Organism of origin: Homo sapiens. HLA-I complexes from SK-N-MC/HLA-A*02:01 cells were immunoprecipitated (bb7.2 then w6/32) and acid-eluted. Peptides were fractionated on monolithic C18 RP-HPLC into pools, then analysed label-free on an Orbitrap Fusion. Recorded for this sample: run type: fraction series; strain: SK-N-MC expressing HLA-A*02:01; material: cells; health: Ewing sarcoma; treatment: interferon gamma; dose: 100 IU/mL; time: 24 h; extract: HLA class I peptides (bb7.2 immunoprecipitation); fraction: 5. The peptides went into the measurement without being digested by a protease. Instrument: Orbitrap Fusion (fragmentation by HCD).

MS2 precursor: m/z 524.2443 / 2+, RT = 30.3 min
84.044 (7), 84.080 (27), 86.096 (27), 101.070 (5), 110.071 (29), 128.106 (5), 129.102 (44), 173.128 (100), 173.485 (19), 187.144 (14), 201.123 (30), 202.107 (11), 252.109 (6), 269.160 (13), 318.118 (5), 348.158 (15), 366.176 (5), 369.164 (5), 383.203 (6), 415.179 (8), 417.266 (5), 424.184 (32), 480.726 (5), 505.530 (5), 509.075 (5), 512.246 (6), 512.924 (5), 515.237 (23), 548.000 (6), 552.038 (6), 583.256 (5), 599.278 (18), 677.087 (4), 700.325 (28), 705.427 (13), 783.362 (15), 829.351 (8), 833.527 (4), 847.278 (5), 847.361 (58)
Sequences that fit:
#1 SIM[Oxidation]TSENHL: 99%
Precursor error: +3.6 ppm; Bond coverage: 7 of 8; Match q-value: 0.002; Protein's organism: Homo sapiens; Order taken from the database: H8-L9
Ion assignments: imm. E-H2O = 84.044, imm. L/I = 86.096, imm. H = 110.071, a2 = 173.128, b2 = 201.123, int NH = 252.109, y2 = 269.160, b3 = 348.158, y3-NH3 = 366.176, y3 = 383.203, y7-H2O++ = 415.179, y7++ = 424.184, y8++ = 480.726, y4 = 512.246, prec-H2O++ = 515.237, y5 = 599.278, y6 = 700.325, y7-CH4SO = 783.362, y7-H2O = 829.351, y7 = 847.361